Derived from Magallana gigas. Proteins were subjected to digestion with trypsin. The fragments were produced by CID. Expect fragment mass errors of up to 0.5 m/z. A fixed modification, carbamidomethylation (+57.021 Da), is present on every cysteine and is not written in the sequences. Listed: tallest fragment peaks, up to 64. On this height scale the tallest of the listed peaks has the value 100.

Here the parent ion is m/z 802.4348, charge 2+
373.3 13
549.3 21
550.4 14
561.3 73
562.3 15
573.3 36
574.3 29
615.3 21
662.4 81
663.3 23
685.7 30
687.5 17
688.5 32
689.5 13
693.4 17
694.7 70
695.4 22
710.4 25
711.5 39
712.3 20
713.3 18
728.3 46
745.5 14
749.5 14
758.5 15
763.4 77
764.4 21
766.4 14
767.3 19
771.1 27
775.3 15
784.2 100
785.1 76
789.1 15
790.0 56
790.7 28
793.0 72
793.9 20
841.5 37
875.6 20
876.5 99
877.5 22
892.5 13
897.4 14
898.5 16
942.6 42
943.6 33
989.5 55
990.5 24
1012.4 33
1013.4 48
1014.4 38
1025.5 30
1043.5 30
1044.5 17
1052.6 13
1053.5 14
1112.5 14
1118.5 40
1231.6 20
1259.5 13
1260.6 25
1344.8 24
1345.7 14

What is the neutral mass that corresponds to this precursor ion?
M = (m/z − 1.00728) × 2 = 1602.855 Da.

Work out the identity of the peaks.
373.3 b3 or y7-H2O++
561.3 y5
562.3 y5 M+1
615.3 b5
662.4 y6
663.3 y6 M+1
710.4 b6-H2O
728.3 b6
763.4 y7
764.4 y7 M+1
841.5 b7
876.5 y8
877.5 y8 M+1
942.6 b8
989.5 y9
990.5 y9 M+1
1043.5 b9
1044.5 b9 M+1
1118.5 y10
1231.6 y11
1344.8 y12
1345.7 y12 M+1

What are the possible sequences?
1) MQLLEIITTPETSK (0.99)